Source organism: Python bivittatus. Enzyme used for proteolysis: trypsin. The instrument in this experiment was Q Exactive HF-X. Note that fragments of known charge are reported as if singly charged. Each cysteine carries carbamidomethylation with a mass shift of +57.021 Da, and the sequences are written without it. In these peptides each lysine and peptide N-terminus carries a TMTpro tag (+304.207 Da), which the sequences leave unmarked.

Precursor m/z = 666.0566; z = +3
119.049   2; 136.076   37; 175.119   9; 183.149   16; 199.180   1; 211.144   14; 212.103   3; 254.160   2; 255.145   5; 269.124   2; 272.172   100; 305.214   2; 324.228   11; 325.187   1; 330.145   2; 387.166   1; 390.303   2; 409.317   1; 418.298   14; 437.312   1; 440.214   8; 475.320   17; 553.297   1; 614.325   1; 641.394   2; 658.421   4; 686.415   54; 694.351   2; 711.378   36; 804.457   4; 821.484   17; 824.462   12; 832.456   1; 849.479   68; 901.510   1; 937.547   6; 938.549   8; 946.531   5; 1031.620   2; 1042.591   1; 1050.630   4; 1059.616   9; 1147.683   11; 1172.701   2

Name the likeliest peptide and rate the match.
LGPNYPILLPLNDPR
Match confidence: 0.99

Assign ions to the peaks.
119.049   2 [?]; 136.076   37 [immonium Y]; 175.119   9 [y1+]; 183.149   16 [int PI-CO]; 199.180   1 [?]; 211.144   14 [int PI]; 212.103   3 [int PN]; 254.160   2 [y2-H2O+]; 255.145   5 [y2-NH3+]; 269.124   2 [int GPN]; 272.172   100 [y2+]; 305.214   2 [intact tag]; 324.228   11 [int PIL]; 325.187   1 [int PLN]; 330.145   2 [?]; 387.166   1 [?]; 390.303   2 [a1+]; 409.317   1 [?]; 418.298   14 [b1+]; 437.312   1 [int PILL]; 440.214   8 [int PLND]; 475.320   17 [b2+]; 553.297   1 [?]; 614.325   1 [y5+]; 641.394   2 [?]; 658.421   4 [a4+]; 686.415   54 [b4+]; 694.351   2 [y6-NH3+]; 711.378   36 [y6+]; 804.457   4 [?]; 821.484   17 [a5+]; 824.462   12 [y7+]; 832.456   1 [b5-NH3+]; 849.479   68 [b5+]; 901.510   1 [?]; 937.547   6 [y8+]; 938.549   8 [?]; 946.531   5 [b6+]; 1031.620   2 [a7+]; 1042.591   1 [b7-NH3+]; 1050.630   4 [y9+]; 1059.616   9 [b7+]; 1147.683   11 [y10+]; 1172.701   2 [b8+]

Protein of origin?
Alpha-2-HS-glycoprotein (AHSG, A0A9F2WAQ5), residues 141 to 155.

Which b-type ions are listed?
b1, b2, b4, b5, b6, b7 and b8.

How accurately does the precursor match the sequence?
The calculated m/z equals 666.0565; accordingly, the error equals +0.1 ppm.

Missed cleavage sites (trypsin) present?
The peptide contains none.